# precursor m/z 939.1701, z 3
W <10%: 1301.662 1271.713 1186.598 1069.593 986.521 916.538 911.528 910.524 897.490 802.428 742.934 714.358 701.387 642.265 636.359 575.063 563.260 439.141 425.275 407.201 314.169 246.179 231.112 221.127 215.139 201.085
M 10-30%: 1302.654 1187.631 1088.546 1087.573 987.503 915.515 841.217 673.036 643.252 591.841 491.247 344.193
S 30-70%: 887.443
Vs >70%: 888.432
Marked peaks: y2+ = 246.179, y5+ = 563.260, y8+ = 888.432, y9+ = 987.503, y10+ = 1088.546, y11+ = 1187.631, y12+ = 1302.654, b4+ = 491.247, b7+ = 802.428, b8+ = 915.515, b12+ = 1271.713, b2-H2O+ = 231.112, b3-H2O+ = 344.193, b8-H2O+ = 897.490, b10-H2O+ = 1069.593, a2+ = 221.127, int. AE = 201.085, int. TL = 215.139, int. LAE = 314.169, int. PTLI = 425.275, int. PIN[Deamidated]SDD = 643.252
Top candidate: FTLEPTLIATLAELDVTVPIN[Deamidated]SDDVK
Probability: 50%
Other possibilities: FTLEPTLIATLAELDVTVPINSDDVK as its M+1 isotope (prob. 5%)

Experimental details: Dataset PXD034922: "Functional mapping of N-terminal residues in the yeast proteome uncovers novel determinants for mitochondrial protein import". Sample organism: Saccharomyces cerevisiae. Conditions of this sample: strain: BY4741; material: cells; genotype: ARD1-protein A tagged; treatment: bait Ard1p (NatA); extract: IgG affinity purification of translating ribosomes (sel-TRAP). Protease: trypsin. Instrument: Q Exactive, HCD.